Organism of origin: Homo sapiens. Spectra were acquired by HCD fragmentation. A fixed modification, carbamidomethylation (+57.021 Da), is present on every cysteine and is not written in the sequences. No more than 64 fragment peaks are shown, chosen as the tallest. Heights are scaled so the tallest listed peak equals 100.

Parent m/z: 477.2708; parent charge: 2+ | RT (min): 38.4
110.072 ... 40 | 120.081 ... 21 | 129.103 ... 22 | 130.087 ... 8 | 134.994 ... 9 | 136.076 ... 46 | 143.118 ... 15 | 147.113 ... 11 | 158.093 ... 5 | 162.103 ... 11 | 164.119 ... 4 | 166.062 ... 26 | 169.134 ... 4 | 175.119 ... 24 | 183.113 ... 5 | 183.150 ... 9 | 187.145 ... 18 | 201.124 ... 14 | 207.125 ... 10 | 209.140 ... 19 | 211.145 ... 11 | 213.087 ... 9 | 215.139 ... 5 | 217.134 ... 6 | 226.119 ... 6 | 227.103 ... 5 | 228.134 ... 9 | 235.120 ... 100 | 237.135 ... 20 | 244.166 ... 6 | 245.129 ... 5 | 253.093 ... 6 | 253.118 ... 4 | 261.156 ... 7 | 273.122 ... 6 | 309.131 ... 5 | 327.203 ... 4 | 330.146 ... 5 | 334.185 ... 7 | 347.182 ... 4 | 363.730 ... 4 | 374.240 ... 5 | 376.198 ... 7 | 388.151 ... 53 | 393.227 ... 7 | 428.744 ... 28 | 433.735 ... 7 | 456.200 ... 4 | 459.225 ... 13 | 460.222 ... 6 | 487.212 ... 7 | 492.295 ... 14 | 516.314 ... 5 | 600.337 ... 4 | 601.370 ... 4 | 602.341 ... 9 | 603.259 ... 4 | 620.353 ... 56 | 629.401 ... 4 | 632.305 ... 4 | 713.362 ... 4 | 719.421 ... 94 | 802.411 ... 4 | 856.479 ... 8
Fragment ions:
- 175.119: y1 +R
- 393.227: y3 +FA
- 492.295: y4 +V
- 620.353: y5 +Q
- 719.421: y6 +V
- 856.479: y7 +H
- 428.744: y7++
- 235.120: b2 +PH
- 334.185: b3 +V
- 158.093: y1-NH3
- 376.198: y3-NH3
- 207.125: a2
- 209.140: internal HV-CO
- 228.134: internal VQ
- 237.135: internal HV
- 327.203: internal VQV
- 110.072: imm. H
- 120.081: imm. F
Best match: PHVQVFAR
Certainty: very high, 99%
Formula: C44H68N14O10 | Monoisotopic mass: 952.5243 Da | Explained intensity: 52% | Backbone bonds with an ion: 6 of 7 | Precursor neutral mass: 952.527 Da